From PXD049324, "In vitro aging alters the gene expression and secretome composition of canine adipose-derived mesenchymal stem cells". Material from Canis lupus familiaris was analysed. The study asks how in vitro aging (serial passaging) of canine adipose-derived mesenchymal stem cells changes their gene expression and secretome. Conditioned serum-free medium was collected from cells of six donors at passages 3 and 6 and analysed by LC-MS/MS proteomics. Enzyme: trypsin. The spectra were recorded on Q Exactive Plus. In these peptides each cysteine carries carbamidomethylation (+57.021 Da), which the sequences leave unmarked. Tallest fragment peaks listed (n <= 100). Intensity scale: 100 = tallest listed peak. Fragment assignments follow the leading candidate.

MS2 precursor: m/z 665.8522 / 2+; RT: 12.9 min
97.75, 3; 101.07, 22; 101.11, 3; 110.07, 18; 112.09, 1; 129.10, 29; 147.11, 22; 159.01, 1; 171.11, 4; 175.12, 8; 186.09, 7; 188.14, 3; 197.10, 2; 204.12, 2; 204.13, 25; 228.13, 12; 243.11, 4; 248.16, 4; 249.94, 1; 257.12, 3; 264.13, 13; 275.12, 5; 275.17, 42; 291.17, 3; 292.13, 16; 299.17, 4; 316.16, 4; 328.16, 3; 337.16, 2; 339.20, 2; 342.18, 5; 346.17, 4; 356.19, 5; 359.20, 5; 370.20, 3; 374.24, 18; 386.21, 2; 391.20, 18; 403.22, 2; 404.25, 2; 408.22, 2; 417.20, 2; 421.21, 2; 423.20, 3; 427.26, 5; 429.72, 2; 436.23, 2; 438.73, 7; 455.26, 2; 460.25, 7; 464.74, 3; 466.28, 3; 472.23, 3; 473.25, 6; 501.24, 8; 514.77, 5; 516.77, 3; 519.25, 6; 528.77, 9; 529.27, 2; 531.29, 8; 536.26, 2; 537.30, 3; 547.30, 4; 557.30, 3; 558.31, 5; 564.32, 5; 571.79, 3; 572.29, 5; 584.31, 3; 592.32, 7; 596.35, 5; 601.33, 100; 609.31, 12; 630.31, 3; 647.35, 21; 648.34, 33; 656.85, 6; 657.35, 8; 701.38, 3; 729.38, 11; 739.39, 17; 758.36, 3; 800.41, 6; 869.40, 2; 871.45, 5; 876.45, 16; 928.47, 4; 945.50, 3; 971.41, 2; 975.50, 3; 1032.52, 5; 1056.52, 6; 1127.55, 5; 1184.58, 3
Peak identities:
147.11	y1
204.13	y2
275.17	y3
460.25	y5
531.29	y6
739.39	y8
370.20	y8^2
876.45	y9
438.73	y9^2
975.50	y10
1032.52	y11
516.77	y11^2
609.31	y13^2
171.11	b2
299.17	b3
356.19	b4
455.26	b5
592.32	b6
729.38	b7
800.41	b8
871.45	b9
436.23	b9^2
928.47	b10
464.74	b10^2
1056.52	b11
528.77	b11^2
1184.58	b13
129.10	y1-H2O
386.21	y4-NH3
572.29	y12-NH3^2
427.26	a5
701.38	a7
656.85	precursor-H2O^2
243.11	int(GQG)
257.12	int(AGQ)
337.16	int(HAAG)
342.18	int(GQGV)
101.07	immonium Q
101.11	immonium K
110.07	immonium H
657.35	precursor-H2O^2+i
ID: LGQGVHHAAGQAGK (99%)
Mods: none; Precursor error: -0.3 ppm; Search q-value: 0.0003; Observed mass: 1329.690 Da; Residues the ladder does not order: none